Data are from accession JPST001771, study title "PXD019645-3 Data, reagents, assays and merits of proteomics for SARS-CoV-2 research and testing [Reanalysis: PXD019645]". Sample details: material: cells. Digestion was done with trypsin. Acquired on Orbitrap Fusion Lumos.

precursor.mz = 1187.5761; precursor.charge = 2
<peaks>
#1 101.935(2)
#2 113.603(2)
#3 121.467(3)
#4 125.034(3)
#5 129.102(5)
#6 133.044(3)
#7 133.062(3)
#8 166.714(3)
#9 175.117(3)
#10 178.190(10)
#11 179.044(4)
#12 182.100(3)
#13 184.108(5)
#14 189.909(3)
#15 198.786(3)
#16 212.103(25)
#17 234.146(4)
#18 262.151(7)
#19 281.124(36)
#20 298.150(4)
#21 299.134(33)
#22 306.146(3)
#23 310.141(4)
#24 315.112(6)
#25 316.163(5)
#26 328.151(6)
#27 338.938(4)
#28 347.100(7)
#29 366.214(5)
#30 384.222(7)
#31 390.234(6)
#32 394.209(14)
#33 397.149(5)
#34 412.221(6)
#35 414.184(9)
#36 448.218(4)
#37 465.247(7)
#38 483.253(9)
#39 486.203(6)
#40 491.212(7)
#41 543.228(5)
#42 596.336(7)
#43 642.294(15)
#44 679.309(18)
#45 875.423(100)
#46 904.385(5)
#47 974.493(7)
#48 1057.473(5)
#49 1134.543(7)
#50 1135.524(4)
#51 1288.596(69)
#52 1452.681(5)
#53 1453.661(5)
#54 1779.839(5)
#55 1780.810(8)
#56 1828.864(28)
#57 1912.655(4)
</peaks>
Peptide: ALPNSLPTEYPGC[Carbamidomethyl]VPVC[Carbamidomethyl]EGVSK
Reliability: 90%
Modifications: carbamidomethylation on C13 and carbamidomethylation on C17
Molecular formula: C103H164N26O34S2
Mass error: +1.3 ppm
Backbone bonds with an ion: 9 of 21
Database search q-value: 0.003
Residues the ladder does not order: A1-S5, P7-Y10, P11-G12, P15-V16, C17-E18, G19-V20, S21-K22
Peaks accounted for: {"y1-H2O": 129.102, "imm(C(cam))": 133.044, "y2": 234.146, "internal PNS-H2O": 281.124, "internal PNS": 299.134, "internal PTE-H2O": 310.141, "internal PGC[Carbamidomethyl]": 315.112, "internal PTE": 328.151, "internal C[Carbamidomethyl]EG": 347.100, "y4": 390.234, "internal LPNS": 412.221, "b5-H2O": 465.247, "b5": 483.253, "internal PVC[Carbamidomethyl]E": 486.203, "internal PTEY": 491.212, "b6": 596.336, "y6": 679.309, "y8": 875.423, "y9": 974.493, "y10": 1134.543, "y12": 1288.596}